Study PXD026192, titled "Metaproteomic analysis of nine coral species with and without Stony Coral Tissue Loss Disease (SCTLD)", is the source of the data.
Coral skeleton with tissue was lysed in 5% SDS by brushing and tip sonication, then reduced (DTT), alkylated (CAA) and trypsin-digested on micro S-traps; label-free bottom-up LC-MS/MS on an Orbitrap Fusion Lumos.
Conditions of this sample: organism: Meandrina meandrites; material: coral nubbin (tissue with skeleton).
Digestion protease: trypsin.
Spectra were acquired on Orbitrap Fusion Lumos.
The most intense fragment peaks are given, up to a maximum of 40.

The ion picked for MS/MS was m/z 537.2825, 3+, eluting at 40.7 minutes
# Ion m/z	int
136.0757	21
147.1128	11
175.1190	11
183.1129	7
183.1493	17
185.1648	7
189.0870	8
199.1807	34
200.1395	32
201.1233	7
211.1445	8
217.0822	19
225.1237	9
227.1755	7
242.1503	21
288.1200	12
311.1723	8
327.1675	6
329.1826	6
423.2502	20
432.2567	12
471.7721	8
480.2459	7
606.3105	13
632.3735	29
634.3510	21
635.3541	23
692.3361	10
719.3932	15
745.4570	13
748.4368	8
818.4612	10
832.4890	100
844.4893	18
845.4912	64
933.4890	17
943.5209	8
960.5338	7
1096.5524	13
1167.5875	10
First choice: LISEAYDVLSDKEK [0.99]
PTMs: none | Formula: C71H116N16O26 | Theoretical neutral mass: 1608.8247 Da | Backbone bonds with an ion: 8 of 13
Annotation:
147.1128 → y1+
606.3105 → y5+
719.3932 → y6+
818.4612 → y7+
933.4890 → y8+
1096.5524 → y9+
1167.5875 → y10+
692.3361 → y12++
227.1755 → b2+
199.1807 → a2+
288.1200 → int(SEA)
136.0757 → immonium Y